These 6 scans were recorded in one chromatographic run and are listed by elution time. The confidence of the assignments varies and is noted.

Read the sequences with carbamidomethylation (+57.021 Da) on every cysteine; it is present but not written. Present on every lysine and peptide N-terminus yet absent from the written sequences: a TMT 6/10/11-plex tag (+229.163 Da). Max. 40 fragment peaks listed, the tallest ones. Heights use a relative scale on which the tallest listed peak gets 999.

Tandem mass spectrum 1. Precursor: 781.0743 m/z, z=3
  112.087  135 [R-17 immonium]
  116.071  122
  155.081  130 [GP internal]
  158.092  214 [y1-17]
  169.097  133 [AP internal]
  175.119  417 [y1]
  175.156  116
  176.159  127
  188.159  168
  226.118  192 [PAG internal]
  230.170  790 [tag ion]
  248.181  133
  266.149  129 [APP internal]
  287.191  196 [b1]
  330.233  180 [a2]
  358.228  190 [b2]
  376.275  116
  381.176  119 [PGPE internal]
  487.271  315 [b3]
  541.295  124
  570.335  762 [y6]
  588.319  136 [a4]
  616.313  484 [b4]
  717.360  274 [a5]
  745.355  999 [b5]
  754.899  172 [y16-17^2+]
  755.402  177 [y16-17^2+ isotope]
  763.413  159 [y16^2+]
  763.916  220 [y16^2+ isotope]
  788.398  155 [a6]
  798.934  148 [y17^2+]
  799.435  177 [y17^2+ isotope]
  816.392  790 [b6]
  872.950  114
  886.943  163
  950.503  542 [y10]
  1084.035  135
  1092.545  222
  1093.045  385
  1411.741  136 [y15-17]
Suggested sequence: GAEEEAPPAGPRPGPEPAGLGR, probability 90%
Elemental formula: C98[13C]4H162N29[15N]O33 | Backbone bonds with an ion: 9 of 21 | Termini: one end was not made by the enzyme | Order not fixed by the main ion series: P7-R12, P13-E16, P17-G21

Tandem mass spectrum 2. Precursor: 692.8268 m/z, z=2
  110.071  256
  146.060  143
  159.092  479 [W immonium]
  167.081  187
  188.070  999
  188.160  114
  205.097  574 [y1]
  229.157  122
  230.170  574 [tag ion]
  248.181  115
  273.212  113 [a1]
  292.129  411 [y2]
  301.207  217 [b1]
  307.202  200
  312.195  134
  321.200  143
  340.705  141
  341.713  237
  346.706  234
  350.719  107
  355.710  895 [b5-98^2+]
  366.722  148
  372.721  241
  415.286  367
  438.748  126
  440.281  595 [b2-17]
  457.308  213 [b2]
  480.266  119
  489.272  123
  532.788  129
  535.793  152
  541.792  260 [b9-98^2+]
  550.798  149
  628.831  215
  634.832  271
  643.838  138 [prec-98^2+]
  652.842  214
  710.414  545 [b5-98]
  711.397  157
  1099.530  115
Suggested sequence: ARPSS(ph)PSTSW, probability 60% or ARPS(ph)SPSTSW, probability 15%

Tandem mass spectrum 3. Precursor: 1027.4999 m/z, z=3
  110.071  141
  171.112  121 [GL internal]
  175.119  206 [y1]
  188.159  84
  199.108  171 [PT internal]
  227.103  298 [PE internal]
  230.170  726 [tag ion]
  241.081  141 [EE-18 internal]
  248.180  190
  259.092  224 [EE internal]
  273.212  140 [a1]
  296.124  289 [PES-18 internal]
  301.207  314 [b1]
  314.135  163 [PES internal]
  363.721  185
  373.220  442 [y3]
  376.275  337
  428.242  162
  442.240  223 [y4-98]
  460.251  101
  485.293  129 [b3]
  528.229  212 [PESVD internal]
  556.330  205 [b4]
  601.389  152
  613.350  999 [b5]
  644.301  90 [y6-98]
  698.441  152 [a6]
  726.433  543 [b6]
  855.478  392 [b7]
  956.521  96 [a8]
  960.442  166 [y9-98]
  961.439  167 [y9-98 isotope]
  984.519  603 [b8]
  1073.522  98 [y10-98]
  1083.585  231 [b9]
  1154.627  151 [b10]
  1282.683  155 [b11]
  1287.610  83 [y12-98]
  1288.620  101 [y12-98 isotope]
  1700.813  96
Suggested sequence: APSAGLEEVAQPESVDVITSQSDS(ph)PTR via the M+1 peak, probability 70% or APSAGLEEVAQPESVDVITSQS(ph)DSPTR via the M+1 peak, probability 25%

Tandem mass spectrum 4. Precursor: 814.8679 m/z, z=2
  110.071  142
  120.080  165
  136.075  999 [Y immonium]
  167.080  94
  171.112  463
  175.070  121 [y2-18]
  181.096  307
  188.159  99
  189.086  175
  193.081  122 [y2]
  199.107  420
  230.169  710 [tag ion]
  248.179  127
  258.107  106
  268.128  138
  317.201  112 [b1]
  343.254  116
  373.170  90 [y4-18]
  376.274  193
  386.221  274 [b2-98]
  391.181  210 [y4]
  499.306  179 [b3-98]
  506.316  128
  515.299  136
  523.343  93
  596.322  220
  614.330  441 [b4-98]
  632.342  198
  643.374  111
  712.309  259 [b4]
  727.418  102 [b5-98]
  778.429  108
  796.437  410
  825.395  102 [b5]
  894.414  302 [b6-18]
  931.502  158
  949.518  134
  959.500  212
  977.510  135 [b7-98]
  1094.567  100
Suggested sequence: SS(ph)LDLSYYPTSS, probability 65%

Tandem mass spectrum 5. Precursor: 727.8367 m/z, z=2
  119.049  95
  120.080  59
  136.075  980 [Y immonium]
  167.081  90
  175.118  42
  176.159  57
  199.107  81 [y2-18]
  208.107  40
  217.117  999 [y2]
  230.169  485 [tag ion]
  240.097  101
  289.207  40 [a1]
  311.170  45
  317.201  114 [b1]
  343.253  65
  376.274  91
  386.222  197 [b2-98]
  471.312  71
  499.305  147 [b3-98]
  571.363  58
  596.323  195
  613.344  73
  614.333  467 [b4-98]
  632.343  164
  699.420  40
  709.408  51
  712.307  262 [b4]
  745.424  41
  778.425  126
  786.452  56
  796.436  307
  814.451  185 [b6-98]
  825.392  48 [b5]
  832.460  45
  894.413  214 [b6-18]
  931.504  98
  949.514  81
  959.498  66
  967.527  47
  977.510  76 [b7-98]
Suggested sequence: SS(ph)LDLSYYPT, probability 98%
Elemental formula: C60[13C]4H97N11[15N]O24P | Backbone bonds with an ion: 4 of 9 | Termini: one end was not made by the enzyme | Order not fixed by the main ion series: S2-D4, S6-Y8, P9-T10

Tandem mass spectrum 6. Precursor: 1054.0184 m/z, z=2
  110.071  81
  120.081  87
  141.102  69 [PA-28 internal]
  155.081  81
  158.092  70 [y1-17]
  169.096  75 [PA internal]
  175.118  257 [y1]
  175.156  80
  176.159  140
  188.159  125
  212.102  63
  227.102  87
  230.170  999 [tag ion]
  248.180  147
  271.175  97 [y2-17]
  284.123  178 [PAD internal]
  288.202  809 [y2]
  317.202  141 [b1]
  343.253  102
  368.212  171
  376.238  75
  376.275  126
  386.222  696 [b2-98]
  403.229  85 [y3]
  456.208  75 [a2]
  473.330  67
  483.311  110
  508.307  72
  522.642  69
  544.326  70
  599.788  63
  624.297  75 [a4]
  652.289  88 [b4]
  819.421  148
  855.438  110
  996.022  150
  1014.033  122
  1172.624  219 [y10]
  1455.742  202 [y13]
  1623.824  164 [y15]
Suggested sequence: SS(ph)PAPADIAQTVQEDLR, probability 90%
Elemental formula: C83[13C]4H145N23[15N]O34P | Backbone bonds with an ion: 7 of 16 | Termini: one end was not made by the enzyme | Order not fixed by the main ion series: P3-A4, P5-D7, I8-E14

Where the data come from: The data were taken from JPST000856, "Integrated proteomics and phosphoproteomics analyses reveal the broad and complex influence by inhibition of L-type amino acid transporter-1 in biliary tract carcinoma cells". The sample was prepared from Homo sapiens. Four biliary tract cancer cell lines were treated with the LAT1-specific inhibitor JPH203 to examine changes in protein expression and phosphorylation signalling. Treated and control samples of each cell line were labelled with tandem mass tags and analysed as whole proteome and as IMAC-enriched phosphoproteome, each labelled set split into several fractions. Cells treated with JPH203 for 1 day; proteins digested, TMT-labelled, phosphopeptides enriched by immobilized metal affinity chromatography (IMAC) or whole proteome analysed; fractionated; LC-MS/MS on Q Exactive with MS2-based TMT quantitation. The sample: strain: KKU-213; material: biliary tract cancer cells; extract: IMAC phosphopeptide enrichment. Digestion of the proteins employed trypsin. Instrument of acquisition: Q Exactive.